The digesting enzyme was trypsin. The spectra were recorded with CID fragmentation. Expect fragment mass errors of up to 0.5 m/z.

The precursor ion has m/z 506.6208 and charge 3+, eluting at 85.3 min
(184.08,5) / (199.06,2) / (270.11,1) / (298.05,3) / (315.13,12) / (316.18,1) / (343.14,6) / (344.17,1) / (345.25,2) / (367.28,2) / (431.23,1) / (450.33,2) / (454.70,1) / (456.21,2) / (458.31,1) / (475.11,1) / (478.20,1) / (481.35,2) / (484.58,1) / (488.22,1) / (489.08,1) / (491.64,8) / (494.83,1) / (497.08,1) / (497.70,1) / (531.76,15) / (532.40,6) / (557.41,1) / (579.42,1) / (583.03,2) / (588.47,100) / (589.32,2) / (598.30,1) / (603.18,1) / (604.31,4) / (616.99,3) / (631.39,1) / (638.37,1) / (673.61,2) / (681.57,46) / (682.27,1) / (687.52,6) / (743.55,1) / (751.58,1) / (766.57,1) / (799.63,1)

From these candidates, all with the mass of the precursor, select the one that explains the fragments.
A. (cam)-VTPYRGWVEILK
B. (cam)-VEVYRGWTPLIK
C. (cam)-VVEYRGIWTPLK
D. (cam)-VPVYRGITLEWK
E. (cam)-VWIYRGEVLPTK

Which one? E, (cam)-VWIYRGEVLPTK. b and y ion matches: 1 for A, 2 for B, 3 for C, 2 for D and 11 for E.

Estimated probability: 85%
Fragment matches: 315.13 [a2], 343.14 [b2], 450.33 [y8++], 456.21 [b3], 531.76 [y9++], 588.47 [y10++], 681.57 [y11++]